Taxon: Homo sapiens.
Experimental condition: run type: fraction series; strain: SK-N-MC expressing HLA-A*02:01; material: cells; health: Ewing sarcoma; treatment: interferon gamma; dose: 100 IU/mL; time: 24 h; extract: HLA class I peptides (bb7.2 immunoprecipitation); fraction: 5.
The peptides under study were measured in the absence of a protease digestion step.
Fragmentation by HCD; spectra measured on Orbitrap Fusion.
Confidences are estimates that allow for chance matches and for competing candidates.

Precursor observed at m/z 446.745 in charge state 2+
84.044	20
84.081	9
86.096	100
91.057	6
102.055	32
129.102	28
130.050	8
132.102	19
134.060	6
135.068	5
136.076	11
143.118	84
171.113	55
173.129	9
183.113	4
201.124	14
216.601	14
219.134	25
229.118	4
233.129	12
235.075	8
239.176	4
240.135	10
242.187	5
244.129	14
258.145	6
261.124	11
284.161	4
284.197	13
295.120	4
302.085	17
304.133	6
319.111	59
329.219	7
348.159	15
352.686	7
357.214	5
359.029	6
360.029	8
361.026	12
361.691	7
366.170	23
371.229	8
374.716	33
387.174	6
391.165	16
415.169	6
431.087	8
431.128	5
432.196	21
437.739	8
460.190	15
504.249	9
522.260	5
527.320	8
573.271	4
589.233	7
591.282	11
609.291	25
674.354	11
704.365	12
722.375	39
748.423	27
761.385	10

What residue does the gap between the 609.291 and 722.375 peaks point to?
The spacing of 113.084 matches leucine or isoleucine (L/I), whose residue mass is 113.084.

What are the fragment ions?
imm L/I	86.096
y1	132.102
a2	143.118
b2	171.113
y2-H2O	201.124
y2	219.134
internal-M(+15.99)S	235.075
internal-ISG-H2O	240.135
internal-SGV	244.129
internal-ISG	258.145
b3	284.197
internal-GVM(+15.99)	304.133
y3-H2O	348.159
internal-VISG	357.214
y3	366.170
b4	371.229
internal-SGVM(+15.99)	391.165
p-H2O++	437.739
y5-H2O	504.249
y5	522.260
b6	527.320
y6-H2O	591.282
y6	609.291
b7	674.354
y7-H2O	704.365
y7	722.375
b8	761.385

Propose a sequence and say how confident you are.
AVISGVM(+15.99)SL
Match probability: 0.99
Competing matches: nothing close

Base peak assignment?
m/z 86.096 is due to imm L/I, that is, the immonium ion of leucine or isoleucine.

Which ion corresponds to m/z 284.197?
The ion at m/z 284.197 is b3, corresponding to the first 3 residues (AVI), charge 1+.

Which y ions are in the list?
y1, y2, y3, y5, y6 and y7.